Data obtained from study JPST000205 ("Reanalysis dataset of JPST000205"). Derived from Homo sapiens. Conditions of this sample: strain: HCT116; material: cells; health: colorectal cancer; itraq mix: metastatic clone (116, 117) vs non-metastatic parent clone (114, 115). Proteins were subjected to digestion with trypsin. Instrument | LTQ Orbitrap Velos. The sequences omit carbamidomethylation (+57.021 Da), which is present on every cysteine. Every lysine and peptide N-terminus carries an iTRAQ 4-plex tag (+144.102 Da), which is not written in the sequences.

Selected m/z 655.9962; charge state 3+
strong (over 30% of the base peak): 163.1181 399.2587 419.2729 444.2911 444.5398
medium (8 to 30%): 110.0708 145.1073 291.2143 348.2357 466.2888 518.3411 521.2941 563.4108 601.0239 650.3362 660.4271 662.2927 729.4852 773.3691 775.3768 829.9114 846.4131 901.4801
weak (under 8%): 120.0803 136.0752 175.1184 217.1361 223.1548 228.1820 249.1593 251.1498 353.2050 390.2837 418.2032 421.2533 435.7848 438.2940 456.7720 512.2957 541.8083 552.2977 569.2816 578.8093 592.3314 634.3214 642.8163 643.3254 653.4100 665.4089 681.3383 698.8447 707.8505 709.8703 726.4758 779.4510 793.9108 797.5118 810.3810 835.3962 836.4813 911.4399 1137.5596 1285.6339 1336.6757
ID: YLMEEDEDAYKK 99%
Chemical formula: C79[13C]9H136N17[15N]3O28S; Calculated monoisotopic mass: 1964.9767 Da; Share of listed intensity explained: 27%; Bonds covered: 11 of 11; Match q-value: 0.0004; Source protein: Large ribosomal subunit protein uL18 (RPL5, P46777); Observed mass: 1964.967 Da; Residues the ladder does not order: none
Annotation: 136.0752 imm. Y; 145.1073 intact tag; 291.2143 y1; 399.2587 y4^2+; 421.2533 b2; 456.7720 y5^2+; 521.2941 y6^2+; 552.2977 b3; 563.4108 y2; 578.8093 y7^2+; 634.3214 y8-H2O^2+; 643.3254 y8^2+; 681.3383 b4; 698.8447 y9-H2O^2+; 707.8505 y9^2+; 726.4758 y3; 773.3691 y10^2+; 797.5118 y4; 810.3810 b5; 829.9114 y11^2+